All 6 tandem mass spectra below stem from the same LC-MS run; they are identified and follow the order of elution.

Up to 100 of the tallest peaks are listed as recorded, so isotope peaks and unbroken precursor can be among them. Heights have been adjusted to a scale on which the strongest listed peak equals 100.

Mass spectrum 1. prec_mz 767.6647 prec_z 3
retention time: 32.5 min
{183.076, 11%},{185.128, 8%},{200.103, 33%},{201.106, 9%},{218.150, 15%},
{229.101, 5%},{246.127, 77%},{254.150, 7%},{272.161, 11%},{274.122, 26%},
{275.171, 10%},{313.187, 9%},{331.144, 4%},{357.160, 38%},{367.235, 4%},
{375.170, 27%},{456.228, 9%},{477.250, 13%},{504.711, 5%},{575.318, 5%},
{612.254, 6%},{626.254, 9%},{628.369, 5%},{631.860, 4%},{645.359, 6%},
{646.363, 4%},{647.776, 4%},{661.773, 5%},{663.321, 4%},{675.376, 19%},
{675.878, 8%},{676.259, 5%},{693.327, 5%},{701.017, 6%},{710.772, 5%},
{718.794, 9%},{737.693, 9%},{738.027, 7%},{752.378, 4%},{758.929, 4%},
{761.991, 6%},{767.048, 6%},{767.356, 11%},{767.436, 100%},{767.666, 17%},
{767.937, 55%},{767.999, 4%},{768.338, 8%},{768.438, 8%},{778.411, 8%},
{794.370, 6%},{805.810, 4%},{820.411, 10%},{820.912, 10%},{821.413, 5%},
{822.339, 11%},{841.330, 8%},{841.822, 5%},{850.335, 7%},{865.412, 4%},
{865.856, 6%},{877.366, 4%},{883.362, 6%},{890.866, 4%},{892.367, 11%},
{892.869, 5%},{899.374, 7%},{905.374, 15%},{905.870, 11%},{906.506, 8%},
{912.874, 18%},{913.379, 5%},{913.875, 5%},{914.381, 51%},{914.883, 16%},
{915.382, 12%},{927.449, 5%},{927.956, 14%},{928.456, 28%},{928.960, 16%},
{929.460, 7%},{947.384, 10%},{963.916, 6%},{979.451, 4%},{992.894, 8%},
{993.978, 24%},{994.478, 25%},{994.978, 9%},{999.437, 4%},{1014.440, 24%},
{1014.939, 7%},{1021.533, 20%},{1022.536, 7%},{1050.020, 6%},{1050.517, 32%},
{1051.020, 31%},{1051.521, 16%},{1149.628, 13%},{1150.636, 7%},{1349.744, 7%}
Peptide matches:
  C[Carbamidomethyl]ITVPSPNESQANATTDC[Carbamidomethyl]VAK + a calcium ion in place of two protons (+37.947 Da) (site open), probable
Peak identities: {"218.150": "y2", "246.127": "a2", "274.122": "b2", "331.144": "internal C[Carbamidomethyl]VA", "357.160": "b3-H2O", "375.170": "b3", "456.228": "b4-H2O", "477.250": "y4", "693.327": "y6", "761.991": "p-NH3 3+", "767.666": "p 3+", "767.999": "p 3+ isotope", "768.338": "p 3+ 2nd isotope", "794.370": "y7", "822.339": "y15 2+", "865.412": "y8", "865.856": "y16 2+", "905.374": "y17-H2O 2+", "905.870": "y17-H2O 2+ isotope", "914.381": "y17 2+", "914.883": "y17 2+ isotope", "915.382": "y17 2+ 2nd isotope", "963.916": "y18 2+", "979.451": "y9", "1014.440": "y19 2+", "1014.939": "y19 2+ isotope"}

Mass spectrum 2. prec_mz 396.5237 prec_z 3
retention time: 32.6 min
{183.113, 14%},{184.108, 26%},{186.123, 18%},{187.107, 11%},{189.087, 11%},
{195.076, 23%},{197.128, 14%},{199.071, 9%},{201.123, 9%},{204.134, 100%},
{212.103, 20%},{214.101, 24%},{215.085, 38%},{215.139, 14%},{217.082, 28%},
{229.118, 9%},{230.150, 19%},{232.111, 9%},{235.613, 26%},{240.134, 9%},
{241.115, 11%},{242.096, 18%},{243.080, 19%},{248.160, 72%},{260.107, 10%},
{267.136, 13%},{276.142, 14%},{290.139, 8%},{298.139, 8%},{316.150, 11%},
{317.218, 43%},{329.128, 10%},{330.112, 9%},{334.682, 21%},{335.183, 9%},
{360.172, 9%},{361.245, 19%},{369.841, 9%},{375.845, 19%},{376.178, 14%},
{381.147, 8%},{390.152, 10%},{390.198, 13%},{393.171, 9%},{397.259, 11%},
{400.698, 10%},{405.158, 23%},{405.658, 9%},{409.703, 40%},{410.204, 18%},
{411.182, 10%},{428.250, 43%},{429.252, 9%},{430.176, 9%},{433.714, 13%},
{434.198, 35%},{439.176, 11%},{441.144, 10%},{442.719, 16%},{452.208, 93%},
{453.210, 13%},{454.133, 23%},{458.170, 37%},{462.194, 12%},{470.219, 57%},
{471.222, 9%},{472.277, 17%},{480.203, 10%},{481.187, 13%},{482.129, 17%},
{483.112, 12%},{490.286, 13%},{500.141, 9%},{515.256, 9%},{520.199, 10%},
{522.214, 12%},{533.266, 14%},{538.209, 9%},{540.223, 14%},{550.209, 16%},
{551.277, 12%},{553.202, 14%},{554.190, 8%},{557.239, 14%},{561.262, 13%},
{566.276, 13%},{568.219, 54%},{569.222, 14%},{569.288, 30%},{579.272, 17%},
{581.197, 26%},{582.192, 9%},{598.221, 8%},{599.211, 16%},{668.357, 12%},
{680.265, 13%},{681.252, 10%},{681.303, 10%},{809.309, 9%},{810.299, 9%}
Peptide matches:
  QMSEVVEITK with an aluminium ion in place of three protons (+23.958 Da) (unlocalised), probable
Peak identities: {"230.150": "y2-H2O", "232.111": "a2", "242.096": "b2-H2O", "243.080": "b2-NH3", "248.160": "y2", "260.107": "b2", "329.128": "b3-H2O", "330.112": "b3-NH3", "361.245": "y3", "472.277": "y4-H2O", "482.129": "b4-H2O", "483.112": "b4-NH3", "490.286": "y4", "500.141": "b4", "581.197": "b5-H2O", "599.211": "b5", "680.265": "b6-H2O", "681.252": "b6-NH3", "809.309": "b7-H2O", "810.299": "b7-NH3"}

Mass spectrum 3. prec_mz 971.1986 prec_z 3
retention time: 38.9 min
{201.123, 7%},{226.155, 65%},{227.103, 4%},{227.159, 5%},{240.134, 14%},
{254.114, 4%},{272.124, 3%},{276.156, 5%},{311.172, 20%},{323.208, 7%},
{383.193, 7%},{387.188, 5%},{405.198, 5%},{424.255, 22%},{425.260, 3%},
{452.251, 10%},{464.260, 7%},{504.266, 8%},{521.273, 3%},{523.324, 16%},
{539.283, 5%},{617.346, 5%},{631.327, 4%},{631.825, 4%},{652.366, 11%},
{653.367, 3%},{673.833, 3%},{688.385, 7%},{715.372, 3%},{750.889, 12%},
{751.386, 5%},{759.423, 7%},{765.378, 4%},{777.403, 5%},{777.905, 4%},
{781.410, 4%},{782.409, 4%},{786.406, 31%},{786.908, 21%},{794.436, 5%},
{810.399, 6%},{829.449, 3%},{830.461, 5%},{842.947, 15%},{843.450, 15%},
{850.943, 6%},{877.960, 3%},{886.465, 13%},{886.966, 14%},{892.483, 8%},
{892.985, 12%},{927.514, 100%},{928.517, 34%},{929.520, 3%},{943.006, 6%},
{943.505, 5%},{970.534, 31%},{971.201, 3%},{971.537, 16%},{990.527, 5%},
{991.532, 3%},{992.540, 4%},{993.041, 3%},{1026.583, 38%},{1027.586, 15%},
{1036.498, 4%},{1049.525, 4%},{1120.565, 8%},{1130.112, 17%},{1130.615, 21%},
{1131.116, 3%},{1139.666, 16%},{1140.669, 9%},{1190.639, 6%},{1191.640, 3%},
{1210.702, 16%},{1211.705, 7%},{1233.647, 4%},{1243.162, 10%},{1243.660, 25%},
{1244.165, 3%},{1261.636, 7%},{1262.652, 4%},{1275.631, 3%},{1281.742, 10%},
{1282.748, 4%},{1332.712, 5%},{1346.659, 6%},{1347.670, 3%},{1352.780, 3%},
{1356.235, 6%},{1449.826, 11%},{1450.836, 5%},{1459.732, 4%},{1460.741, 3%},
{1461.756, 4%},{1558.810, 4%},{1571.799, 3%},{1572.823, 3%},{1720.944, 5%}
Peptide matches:
  TVPKPEPPKSEPSSPAAAIVPAAALVEEK selected as M+1, confident
Peak identities: {"201.123": "b2", "226.155": "internal PK", "227.103": "internal PE", "227.159": "internal PK isotope", "240.134": "internal PAA", "254.114": "internal PSS-H2O", "272.124": "internal PSS", "276.156": "y2", "311.172": "internal PAAA", "323.208": "internal PKP", "387.188": "y3-H2O", "405.198": "y3", "424.255": "internal PAAAI", "425.260": "internal PAAAI isotope", "452.251": "internal PKPE", "464.260": "y9 2+", "504.266": "y4", "523.324": "b5", "539.283": "internal PPKSE", "617.346": "y5", "652.366": "b6", "653.367": "b6 isotope", "688.385": "y6", "759.423": "y7", "829.449": "b8-NH3", "830.461": "y8", "850.943": "b17 2+", "886.465": "b18 2+", "886.966": "b18 2+ isotope", "927.514": "y9", "928.517": "y9 isotope", "929.520": "y9 2nd isotope", "943.006": "b19 2+", "943.505": "b19 2+ isotope", "992.540": "b20 2+", "993.041": "b20 2+ isotope", "1026.583": "y10", "1027.586": "y10 isotope", "1130.112": "y23 2+", "1130.615": "y23 2+ isotope", "1131.116": "y23 2+ 2nd isotope", "1139.666": "y11", "1140.669": "y11 isotope", "1190.639": "b11", "1191.640": "b11 isotope", "1210.702": "y12", "1211.705": "y12 isotope", "1243.162": "y25 2+", "1243.660": "y25 2+ isotope", "1244.165": "y25 2+ 2nd isotope", "1281.742": "y13", "1282.748": "y13 isotope", "1352.780": "y14", "1449.826": "y15", "1450.836": "y15 isotope", "1461.756": "b14", "1558.810": "b15", "1720.944": "y18"}

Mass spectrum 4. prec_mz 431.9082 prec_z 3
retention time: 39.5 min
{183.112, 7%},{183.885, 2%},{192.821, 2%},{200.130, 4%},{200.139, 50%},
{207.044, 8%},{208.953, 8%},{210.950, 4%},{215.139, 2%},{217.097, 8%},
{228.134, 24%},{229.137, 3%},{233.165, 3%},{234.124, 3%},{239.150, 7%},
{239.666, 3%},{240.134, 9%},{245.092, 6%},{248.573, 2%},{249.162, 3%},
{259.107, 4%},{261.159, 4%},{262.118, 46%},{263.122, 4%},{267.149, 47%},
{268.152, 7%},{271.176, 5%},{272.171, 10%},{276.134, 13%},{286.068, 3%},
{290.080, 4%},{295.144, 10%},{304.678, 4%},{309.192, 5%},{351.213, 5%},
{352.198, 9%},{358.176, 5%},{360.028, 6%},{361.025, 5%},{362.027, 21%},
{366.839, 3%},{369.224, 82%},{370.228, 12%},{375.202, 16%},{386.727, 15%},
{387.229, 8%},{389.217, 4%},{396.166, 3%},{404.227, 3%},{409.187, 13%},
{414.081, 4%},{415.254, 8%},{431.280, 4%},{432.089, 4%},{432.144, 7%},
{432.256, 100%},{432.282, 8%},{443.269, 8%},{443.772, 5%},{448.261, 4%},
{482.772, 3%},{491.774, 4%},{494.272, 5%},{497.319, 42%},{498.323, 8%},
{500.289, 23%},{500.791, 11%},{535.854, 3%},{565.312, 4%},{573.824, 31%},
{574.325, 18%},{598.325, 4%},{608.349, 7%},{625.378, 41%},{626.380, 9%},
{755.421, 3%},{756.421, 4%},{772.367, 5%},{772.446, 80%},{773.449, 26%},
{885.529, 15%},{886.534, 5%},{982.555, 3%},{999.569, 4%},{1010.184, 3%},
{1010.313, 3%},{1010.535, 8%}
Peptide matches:
  FFNIFQKPPR, confident
Peak identities: {"200.139": "internal NI-CO", "228.134": "internal NI", "229.137": "internal NI isotope", "233.165": "internal IF-CO", "234.124": "internal FN-CO", "249.162": "y4 2+", "261.159": "internal IF", "262.118": "internal FN", "263.122": "internal FN isotope", "267.149": "a2", "268.152": "a2 isotope", "272.171": "y2", "276.134": "internal FQ", "295.144": "b2", "304.678": "y5-NH3 2+", "351.213": "y3-H2O", "352.198": "y3-NH3", "369.224": "y3", "370.228": "y3 isotope", "375.202": "internal FNI", "386.727": "y6 2+", "387.229": "y6 2+ isotope", "389.217": "internal IFQ", "404.227": "internal FQK", "409.187": "b3", "443.269": "y7 2+", "443.772": "y7 2+ isotope", "491.774": "y8-NH3 2+", "497.319": "y4", "498.323": "y4 isotope", "500.289": "y8 2+", "500.791": "y8 2+ isotope", "565.312": "y9-NH3 2+", "573.824": "y9 2+", "574.325": "y9 2+ isotope", "608.349": "y5-NH3", "625.378": "y5", "626.380": "y5 isotope", "755.421": "y6-NH3", "772.446": "y6", "773.449": "y6 isotope", "885.529": "y7", "886.534": "y7 isotope", "982.555": "y8-NH3", "999.569": "y8"}

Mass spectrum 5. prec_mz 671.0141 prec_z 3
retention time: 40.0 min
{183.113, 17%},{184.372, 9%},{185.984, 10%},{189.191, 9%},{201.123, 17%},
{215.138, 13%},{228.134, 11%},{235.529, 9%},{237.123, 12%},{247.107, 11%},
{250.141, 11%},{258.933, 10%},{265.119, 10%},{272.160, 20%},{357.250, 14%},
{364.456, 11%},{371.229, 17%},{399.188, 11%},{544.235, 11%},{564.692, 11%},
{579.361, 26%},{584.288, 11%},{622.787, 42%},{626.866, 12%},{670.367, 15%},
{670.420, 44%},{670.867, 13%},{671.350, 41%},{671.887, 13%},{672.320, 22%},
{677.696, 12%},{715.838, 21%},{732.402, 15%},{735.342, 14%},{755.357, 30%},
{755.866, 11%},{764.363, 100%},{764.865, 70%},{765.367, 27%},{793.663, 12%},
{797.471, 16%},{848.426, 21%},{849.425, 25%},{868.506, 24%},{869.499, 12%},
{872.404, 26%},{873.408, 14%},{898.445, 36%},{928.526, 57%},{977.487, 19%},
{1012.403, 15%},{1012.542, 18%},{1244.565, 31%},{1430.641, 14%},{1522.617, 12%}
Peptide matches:
  VTLGLPSVN[Deamidated]GTVHMEAAASR, probable
Peak identities: {"183.113": "b2-H2O", "201.123": "b2", "272.160": "internal TLG", "371.229": "b4", "399.188": "internal PSVN[Deamidated]", "622.787": "y12 2+", "715.838": "y14 2+", "735.342": "y7", "755.357": "y15-H2O 2+", "764.363": "y15 2+", "764.865": "y15 2+ isotope", "765.367": "y15 2+ 2nd isotope", "872.404": "y8", "873.408": "y8 isotope", "1244.565": "y12"}

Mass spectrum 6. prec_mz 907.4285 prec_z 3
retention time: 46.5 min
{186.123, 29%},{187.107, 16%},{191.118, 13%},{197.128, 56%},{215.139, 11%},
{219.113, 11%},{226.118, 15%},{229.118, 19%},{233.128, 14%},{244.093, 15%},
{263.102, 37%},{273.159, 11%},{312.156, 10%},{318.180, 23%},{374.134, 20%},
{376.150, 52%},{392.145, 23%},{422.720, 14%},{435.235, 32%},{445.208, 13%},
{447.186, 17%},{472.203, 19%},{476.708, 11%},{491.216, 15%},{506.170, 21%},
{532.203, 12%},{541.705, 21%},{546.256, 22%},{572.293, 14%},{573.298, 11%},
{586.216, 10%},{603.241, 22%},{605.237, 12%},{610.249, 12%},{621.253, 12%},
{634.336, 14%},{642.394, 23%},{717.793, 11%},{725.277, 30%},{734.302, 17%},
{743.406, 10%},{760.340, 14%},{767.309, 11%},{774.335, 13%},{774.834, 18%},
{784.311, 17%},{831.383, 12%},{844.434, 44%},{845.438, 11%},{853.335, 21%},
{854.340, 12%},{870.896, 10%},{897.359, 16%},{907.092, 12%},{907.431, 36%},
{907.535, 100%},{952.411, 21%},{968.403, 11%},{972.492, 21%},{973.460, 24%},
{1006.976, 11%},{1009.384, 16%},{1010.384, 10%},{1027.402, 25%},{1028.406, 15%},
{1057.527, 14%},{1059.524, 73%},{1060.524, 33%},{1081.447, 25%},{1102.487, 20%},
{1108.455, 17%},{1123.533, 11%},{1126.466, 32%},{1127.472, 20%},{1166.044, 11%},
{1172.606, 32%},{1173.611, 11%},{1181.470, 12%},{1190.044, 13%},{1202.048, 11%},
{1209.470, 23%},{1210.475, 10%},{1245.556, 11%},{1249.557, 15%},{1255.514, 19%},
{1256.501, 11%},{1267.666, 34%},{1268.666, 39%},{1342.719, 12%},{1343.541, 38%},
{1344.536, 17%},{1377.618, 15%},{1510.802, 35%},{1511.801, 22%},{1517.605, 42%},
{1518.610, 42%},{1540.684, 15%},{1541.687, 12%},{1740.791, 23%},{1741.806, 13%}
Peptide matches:
  VAFAGDFTGISLYQFEGQSEHPYR selected as M+1, probable
Peak identities: {"318.180": "b3", "435.235": "y3", "572.293": "y4", "573.298": "y4 isotope", "870.896": "y14 2+", "907.092": "p 3+", "907.431": "p 3+ isotope", "1102.487": "y9", "1166.044": "y20 2+", "1249.557": "y10", "1377.618": "y11", "1540.684": "y12", "1541.687": "y12 isotope", "1740.791": "y14", "1741.806": "y14 isotope"}

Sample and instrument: The material is from Thermochaetoides thermophila. Mitochondrial complex I was purified from the thermophilic fungus Chaetomium thermophilum for a cryo-EM structure study. A single proteomic run checks the protein composition of the purified complex. Sample conditions: material: purified mitochondrial complex I. Peptides were generated by digestion with trypsin. Acquired on Orbitrap Fusion Lumos with HCD.